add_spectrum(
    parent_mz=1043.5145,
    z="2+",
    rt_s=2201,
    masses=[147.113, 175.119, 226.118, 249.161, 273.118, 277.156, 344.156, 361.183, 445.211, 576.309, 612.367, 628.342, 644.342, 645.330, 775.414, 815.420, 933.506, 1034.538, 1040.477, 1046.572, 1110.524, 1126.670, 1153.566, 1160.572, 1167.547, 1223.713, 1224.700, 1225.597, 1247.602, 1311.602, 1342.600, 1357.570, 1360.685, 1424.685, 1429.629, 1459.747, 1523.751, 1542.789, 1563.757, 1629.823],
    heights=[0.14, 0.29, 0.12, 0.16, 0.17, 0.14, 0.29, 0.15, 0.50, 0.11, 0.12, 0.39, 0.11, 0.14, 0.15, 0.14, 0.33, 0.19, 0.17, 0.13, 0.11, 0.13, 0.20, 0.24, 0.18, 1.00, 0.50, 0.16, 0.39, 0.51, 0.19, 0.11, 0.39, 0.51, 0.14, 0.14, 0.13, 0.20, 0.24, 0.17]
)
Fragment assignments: y(1)+ at 175.119, y(3)+ at 361.183, y(6)+ at 628.342, y(7)+ at 775.414, y(10)+ at 1110.524, y(11)+ at 1167.547, y(14)+ at 1424.685, y(15)+ at 1523.751, b(2)+ at 277.156, y(2)-NH3+ at 273.118, y(3)-NH3+ at 344.156, y(12)-CH4SO+ at 1160.572, y(13)-CH4SO+ at 1247.602, y(14)-CH4SO+ at 1360.685, y(15)-CH4SO+ at 1459.747, b(4)-NH3+ at 445.211, b(6)-H2O+ at 644.342, b(6)-NH3+ at 645.330, a(2)+ at 249.161
Matches:
  LYANTVLSGGSTM[Oxidation]FPGIADR - 0.90
Formula: C91H144N24O30S
Monoisotopic mass: 2085.0201 Da
Precursor mass error: -2.7 ppm
Matched intensity: 48%
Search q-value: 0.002
Precursor neutral mass: 2085.014 Da
Residues whose order the peaks leave open: L1-Y2, A3-T5, L7-G9, S11-M13, P15-I17, A18-D19

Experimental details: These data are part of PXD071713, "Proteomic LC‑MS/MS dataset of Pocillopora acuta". The sample originates from Pocillopora acuta. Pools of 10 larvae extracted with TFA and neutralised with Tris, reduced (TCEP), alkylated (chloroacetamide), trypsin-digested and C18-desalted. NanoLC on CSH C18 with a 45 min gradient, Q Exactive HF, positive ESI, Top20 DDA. Recorded for this sample: material: whole larvae (pool of 10); time: stage 4 settler. Digest: trypsin. Instrument used: Q Exactive HF. Fragmentation used: HCD.